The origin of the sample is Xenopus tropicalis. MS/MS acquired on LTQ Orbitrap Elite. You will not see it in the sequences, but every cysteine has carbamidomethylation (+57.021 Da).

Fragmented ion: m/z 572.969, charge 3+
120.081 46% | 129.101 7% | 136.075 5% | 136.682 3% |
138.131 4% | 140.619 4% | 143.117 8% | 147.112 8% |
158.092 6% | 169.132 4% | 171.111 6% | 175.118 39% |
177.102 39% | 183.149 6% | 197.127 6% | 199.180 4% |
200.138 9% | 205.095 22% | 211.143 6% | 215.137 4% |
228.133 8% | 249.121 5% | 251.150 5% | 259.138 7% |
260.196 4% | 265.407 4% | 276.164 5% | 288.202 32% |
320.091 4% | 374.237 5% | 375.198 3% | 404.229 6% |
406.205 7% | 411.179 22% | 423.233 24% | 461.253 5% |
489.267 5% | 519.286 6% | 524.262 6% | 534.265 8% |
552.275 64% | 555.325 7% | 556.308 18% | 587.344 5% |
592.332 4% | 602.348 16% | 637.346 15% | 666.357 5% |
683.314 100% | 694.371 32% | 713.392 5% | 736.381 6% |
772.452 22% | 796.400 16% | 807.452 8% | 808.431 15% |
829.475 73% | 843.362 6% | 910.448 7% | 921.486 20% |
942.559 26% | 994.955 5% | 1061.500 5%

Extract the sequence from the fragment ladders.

Precursor m/z = 572.969, charge = 3+, neutral mass = 1715.885 Da.

The y ladder begins at 19.018 (water plus a proton) and is read from the C-terminus:
y1 175.118: +156.100 = R
y2 276.164: +101.046 = T
y3 423.233: +147.069 = F
y4 552.275: +129.042 = E
y5 683.314: +131.039 = M
y6 796.400: +113.086 = L/I
y7 910.448: +114.048 = N
From the final y ion to the full peptide (MH+): 806.44 = a stretch of undetermined residues

Start at 1.007 (a proton) and follow the b series from the N-terminus:
b? 411.179: +410.172 = a stretch of undetermined residues
b? 524.262: +113.083 = L/I
b? 637.346: +113.084 = L/I
b? 694.371: +57.025 = G
b? 807.452: +113.081 = L/I
b? 921.486: +114.034 = N

Putting the steps together: [410.172 Da]LLGLNLMEFTR. This is not a full sequence. Each L may be isoleucine.

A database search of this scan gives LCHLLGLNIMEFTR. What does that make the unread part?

410.172: LC[+57.0215]H, 410.174 by calculation
Peptide mass: 1715.885 Da (calculated).

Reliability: 99%
Ion assignments: 120.081 (F immonium); 143.117 (internal LG-CO); 158.092 (y1-NH3); 171.111 (internal LG); 175.118 (y1); 200.138 (internal LN-CO); 228.133 (internal LN); 249.121 (internal FT); 251.150 (internal HL); 259.138 (y2-NH3); 276.164 (y2); 404.229 (b7++); 406.205 (y3-NH3); 411.179 (b3); 423.233 (y3); 461.253 (b8++); 524.262 (b4); 534.265 (y4-H2O); 552.275 (y4); 637.346 (b5); 683.314 (y5); 694.371 (b6); 796.400 (y6); 807.452 (b7); 910.448 (y7); 921.486 (b8)